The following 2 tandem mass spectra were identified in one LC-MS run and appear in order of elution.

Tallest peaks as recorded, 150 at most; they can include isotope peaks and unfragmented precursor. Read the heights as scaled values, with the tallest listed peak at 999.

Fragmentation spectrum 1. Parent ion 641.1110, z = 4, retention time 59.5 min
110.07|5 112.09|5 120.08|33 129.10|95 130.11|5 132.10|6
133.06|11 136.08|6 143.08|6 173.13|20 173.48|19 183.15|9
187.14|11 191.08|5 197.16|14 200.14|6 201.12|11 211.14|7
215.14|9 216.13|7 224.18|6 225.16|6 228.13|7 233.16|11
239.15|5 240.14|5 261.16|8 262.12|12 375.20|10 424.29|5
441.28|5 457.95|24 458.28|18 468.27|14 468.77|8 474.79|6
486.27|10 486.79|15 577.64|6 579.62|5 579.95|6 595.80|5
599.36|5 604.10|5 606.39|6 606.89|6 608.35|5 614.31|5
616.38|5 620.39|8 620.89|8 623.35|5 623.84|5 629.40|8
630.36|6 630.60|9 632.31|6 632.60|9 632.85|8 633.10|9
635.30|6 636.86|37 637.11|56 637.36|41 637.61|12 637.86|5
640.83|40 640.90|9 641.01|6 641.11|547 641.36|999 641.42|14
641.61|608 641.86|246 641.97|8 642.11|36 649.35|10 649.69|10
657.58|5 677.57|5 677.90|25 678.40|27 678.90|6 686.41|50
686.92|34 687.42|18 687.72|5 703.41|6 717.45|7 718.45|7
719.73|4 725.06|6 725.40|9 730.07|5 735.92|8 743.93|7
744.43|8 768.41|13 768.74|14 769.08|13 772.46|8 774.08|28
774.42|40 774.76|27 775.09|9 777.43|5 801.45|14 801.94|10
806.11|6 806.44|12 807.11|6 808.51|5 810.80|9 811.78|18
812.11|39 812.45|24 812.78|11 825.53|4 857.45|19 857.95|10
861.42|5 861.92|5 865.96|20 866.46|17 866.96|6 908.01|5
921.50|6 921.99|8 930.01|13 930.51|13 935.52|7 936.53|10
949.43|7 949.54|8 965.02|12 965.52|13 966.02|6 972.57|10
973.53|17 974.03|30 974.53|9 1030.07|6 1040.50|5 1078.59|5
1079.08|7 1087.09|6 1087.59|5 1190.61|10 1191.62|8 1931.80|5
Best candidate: KLFNLSKEDDVRQYVVRKPLN
Confidence in the match: 0.99
Matched intensity: 81%
Measured neutral mass: 2560.415 Da
Residues whose order the peaks leave open: V11-Y14, V15-L20
Fragment assignments: Imm-R-NH3 112.09; Imm-F 120.08; y1 133.06; Imm-Y 136.08; b2-H2O 224.18; b2-NH3 225.16; y2-H2O 228.13; int LFN 375.20; y11+++ 457.95; y11+++ isotope 458.28; b4-NH3 486.27; y14+++ 577.64; b10++ 595.80; b5-NH3 599.36; b5 616.38; prec-NH3++++ 636.86; prec-NH3++++ isotope 637.11; prec-NH3++++ 2nd isotope 637.36; prec-NH3++++ 3rd isotope 637.61; prec++++ 641.11; prec++++ isotope 641.36; prec++++ 2nd isotope 641.61; prec++++ 3rd isotope 641.86; y16+++ 649.35; y16+++ isotope 649.69; y11-NH3++ 677.90; y11-NH3++ isotope 678.40; y11-NH3++ 2nd isotope 678.90; y11++ 686.41; y11++ isotope 686.92; y11++ 2nd isotope 687.42; b6 703.41; y18+++ 725.06; y18+++ isotope 725.40; y12++ 743.93; y12++ isotope 744.43; y19+++ 774.08; y19+++ isotope 774.42; y19+++ 2nd isotope 774.76; y19+++ 3rd isotope 775.09; y13++ 801.45; y7-NH3 808.51; y20+++ 811.78; y20+++ isotope 812.11; y20+++ 2nd isotope 812.45; y20+++ 3rd isotope 812.78; y7 825.53; y14-NH3++ 857.45; y14-NH3++ isotope 857.95; y14++ 865.96; y14++ isotope 866.46; y14++ 2nd isotope 866.96; y15-NH3++ 921.50; y15-NH3++ isotope 921.99; y15++ 930.01; y15++ isotope 930.51; y16-NH3++ 965.02; y16-NH3++ isotope 965.52; y16-NH3++ 2nd isotope 966.02; y16++ 973.53; y16++ isotope 974.03; y16++ 2nd isotope 974.53; y17++ 1030.07; y18-NH3++ 1078.59; y18++ 1087.09; y18++ isotope 1087.59; b10 1190.61; b10 isotope 1191.62

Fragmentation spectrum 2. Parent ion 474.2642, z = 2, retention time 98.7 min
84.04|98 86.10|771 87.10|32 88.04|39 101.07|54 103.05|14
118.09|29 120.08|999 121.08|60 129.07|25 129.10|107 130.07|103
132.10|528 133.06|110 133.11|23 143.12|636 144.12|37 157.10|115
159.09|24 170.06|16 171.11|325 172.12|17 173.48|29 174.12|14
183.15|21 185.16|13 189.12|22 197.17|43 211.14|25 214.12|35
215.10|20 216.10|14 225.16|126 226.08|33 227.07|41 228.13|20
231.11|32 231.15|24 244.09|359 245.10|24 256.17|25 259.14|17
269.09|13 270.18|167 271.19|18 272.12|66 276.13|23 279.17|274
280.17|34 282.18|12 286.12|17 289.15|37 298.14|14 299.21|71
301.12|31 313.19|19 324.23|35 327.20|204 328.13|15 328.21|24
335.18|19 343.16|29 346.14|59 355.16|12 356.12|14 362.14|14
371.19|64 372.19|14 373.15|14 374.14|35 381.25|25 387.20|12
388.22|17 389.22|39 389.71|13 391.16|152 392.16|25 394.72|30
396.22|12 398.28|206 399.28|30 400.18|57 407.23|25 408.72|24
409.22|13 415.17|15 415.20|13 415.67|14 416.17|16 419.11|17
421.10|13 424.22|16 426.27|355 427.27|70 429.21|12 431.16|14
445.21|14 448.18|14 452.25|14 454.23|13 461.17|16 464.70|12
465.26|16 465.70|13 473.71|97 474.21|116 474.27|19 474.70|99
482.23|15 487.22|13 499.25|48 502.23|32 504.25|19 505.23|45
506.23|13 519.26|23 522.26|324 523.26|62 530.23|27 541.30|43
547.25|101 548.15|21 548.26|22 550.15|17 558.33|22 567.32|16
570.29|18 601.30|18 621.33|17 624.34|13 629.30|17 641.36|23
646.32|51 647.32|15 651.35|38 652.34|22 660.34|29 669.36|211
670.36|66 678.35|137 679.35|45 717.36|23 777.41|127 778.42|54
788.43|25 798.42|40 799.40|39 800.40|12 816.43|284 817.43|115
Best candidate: GLVGVDQFL
Confidence in the match: 0.99
Matched intensity: 77%
Measured neutral mass: 946.514 Da
Residues whose order the peaks leave open: G1-L2
Fragment assignments: Imm-Q-NH3 84.04; Imm-L/I 86.10; Imm-L/I isotope 87.10; Imm-D 88.04; Imm-Q 101.07; Imm-F 120.08; Imm-F isotope 121.08; int VG-CO 129.10; y1 132.10; y1 isotope 133.11; a2 143.12; a2 isotope 144.12; int VG 157.10; b2 171.11; b2 isotope 172.12; int VD 215.10; int DQ-CO 216.10; int DQ 244.09; int DQ isotope 245.10; int VGV 256.17; b3 270.18; b3 isotope 271.19; int GVD 272.12; int QF 276.13; y2 279.17; y2 isotope 280.17; a4 299.21; b4 327.20; b4 isotope 328.21; int VDQ 343.16; int VGVD 371.19; int VGVD isotope 372.19; y3-H2O 389.22; int DQF 391.16; int DQF isotope 392.16; a5 398.28; a5 isotope 399.28; int GVDQ 400.18; y3 407.23; b5 426.27; b5 isotope 427.27; prec-H2O++ 465.26; prec++ 474.27; y4-H2O 504.25; y4-NH3 505.23; y4-NH3 isotope 506.23; y4 522.26; y4 isotope 523.26; b6 541.30; y5 621.33; a7 641.36; b7-H2O 651.35; y6-H2O 660.34; b7 669.36; b7 isotope 670.36; y6 678.35; y6 isotope 679.35; y7 777.41; y7 isotope 778.42; a8 788.43; b8-H2O 798.42; b8-NH3 799.40; b8-NH3 isotope 800.40; b8 816.43; b8 isotope 817.43

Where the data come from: Sample source (organism): Homo sapiens. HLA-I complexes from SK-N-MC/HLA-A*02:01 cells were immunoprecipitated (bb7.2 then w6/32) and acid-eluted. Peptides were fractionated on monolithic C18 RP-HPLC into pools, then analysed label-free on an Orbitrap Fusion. Sample details: run type: fraction series; strain: SK-N-MC expressing HLA-A*02:01; material: cells; health: Ewing sarcoma; treatment: interferon gamma; dose: 100 IU/mL; time: 24 h; extract: HLA class I peptides (bb7.2 immunoprecipitation); fraction: 1. No protease digestion was performed before the peptides were measured. Recorded with HCD fragmentation (instrument: Orbitrap Fusion).